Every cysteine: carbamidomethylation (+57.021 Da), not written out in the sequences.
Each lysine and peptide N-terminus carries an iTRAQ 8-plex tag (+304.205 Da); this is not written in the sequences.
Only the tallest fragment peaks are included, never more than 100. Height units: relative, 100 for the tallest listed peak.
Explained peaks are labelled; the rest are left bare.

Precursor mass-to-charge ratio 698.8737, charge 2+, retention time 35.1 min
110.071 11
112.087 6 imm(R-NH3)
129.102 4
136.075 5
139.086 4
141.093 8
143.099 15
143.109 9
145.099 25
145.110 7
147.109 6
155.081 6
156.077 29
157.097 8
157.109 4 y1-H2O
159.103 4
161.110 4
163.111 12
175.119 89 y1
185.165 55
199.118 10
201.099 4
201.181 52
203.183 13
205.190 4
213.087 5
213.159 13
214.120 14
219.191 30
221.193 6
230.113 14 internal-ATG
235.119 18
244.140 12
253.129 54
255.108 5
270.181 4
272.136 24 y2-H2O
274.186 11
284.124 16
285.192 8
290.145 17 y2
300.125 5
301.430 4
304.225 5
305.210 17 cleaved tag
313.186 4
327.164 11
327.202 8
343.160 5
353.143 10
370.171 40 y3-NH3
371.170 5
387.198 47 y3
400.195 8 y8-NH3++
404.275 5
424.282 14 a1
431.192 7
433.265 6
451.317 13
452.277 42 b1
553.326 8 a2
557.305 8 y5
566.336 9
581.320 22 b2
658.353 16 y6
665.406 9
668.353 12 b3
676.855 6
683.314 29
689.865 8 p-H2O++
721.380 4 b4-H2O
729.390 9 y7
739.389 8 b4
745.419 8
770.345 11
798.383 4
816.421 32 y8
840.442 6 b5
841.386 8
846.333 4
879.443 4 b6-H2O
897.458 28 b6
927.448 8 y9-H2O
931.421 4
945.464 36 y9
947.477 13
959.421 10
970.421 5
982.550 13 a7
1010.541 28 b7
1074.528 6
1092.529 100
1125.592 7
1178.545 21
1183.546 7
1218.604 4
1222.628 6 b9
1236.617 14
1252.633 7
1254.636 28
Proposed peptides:
1. FESATGLPN[+0.9840]R, 0.50
2. FESATGIPN[+0.9840]R, 0.50
The I/L forms fit the peaks equally well.

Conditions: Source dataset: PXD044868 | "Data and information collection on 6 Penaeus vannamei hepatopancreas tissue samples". In terms of species, the sample is from Penaeus vannamei. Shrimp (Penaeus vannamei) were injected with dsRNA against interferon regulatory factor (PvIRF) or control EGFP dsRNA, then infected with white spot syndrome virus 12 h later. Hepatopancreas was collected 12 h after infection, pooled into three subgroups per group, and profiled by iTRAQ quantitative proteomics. The sample: material: hepatopancreas; treatment: white spot syndrome virus infection; time: 12 h post infection. Cleavage enzyme: trypsin. MS instrument: Q Exactive HF.